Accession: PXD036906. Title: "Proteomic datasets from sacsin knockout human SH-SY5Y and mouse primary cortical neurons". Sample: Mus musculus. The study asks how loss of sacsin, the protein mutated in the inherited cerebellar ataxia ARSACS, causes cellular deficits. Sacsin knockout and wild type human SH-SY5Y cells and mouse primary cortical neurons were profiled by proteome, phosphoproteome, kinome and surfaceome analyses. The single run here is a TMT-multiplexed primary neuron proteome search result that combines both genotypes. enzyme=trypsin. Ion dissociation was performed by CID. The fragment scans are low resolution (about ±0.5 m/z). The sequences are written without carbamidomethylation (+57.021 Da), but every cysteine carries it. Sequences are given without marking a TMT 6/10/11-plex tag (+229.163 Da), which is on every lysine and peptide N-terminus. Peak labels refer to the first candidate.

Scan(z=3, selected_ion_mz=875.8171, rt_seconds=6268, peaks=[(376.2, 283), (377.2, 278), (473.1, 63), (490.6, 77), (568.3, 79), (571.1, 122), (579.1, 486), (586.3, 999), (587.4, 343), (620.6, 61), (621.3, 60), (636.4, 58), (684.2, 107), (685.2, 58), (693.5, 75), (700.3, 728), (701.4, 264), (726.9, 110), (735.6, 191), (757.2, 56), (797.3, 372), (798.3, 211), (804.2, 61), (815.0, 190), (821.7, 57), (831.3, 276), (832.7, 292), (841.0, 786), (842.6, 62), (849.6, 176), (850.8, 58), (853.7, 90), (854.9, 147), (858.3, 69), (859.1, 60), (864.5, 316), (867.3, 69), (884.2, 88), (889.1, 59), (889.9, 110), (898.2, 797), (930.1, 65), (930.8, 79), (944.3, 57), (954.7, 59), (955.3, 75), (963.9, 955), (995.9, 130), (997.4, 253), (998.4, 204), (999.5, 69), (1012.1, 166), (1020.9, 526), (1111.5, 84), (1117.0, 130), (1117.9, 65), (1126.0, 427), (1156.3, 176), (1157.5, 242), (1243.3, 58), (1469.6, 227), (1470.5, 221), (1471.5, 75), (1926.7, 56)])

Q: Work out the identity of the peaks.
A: {"376.2": "y1", "586.3": "y3", "700.3": "y4", "831.3": "y5", "944.3": "y6", "1156.3": "y8", "579.1": "y8(2+)", "636.4": "y9(2+)", "693.5": "y10(2+)", "815.0": "y12(2+)", "571.1": "b3", "684.2": "b4", "797.3": "b5", "884.2": "b6", "997.4": "b7", "1111.5": "b8", "620.6": "b9(2+)", "1469.6": "b11", "735.6": "b11(2+)", "841.0": "b13(2+)", "898.2": "b14(2+)", "963.9": "b15(2+)", "1020.9": "b16(2+)", "1126.0": "b18(2+)", "568.3": "y3-18", "726.9": "b11-18(2+) or b11-17(2+)", "832.7": "b13-18(2+) or b13-17(2+)", "587.4": "y3 13C", "685.2": "b4 13C", "701.4": "y4 13C", "798.3": "b5 13C", "998.4": "b7 13C", "1470.5": "b11 13C"}

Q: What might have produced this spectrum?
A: {"FPPLISINENDPDLMNPIK": "99%"}

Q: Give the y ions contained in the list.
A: y1, y3, y4, y5, y6, y8, y9, y10 and y12.